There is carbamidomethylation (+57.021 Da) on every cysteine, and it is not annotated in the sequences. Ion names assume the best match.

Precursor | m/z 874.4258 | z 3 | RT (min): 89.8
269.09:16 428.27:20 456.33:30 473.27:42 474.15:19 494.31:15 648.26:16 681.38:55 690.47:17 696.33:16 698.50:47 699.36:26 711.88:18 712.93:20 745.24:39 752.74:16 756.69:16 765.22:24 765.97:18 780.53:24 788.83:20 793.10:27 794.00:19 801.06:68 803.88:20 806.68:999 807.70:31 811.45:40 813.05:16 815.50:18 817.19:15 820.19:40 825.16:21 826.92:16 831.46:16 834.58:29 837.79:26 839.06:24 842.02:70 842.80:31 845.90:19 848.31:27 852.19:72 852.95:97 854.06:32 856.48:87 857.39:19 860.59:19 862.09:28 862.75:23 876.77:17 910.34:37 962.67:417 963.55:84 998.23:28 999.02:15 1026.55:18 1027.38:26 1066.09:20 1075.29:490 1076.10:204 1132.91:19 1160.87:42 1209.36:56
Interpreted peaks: 811.45 = y9 | 910.34 = y10 +V | 765.22 = y17++ | 842.02 = y19++ +PG | 962.67 = y22++ +PGS | 998.23 = y23++ +A | 1075.29 = y25++ +PG | 1160.87 = y27++ +GN | 1209.36 = y28++ +P | 806.68 = y28+++ | 473.27 = b5 | 698.50 = b8 +PGA | 856.48 = b20++ | 699.36 = b8 isotope
Proposed peptide: GFPGNPGAPGSPGPAGHQGAVGSP(+15.99)GPAGPR
Assignment confidence: 0.35
Next best: none in contention
Observed mass: 2620.256 Da

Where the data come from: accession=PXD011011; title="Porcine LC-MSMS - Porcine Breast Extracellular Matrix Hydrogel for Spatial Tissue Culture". The sample derives from Sus scrofa domesticus. Proteomic characterisation of the extracellular matrix extracted from decellularised porcine breast fatty tissue, used to make hydrogels and porous scaffolds for spatial culture of human breast cells. Decellularisation with detergents (conventional method versus a modified method) was followed by protein extraction with a urea/thiourea gradient and LC-MS/MS identification. Conditions of this sample: material: decellularized breast fatty tissue extracellular matrix. The digest was prepared with trypsin. Instrument = LTQ Orbitrap Elite. Fragments were measured at unit resolution, so match them within 0.5 m/z.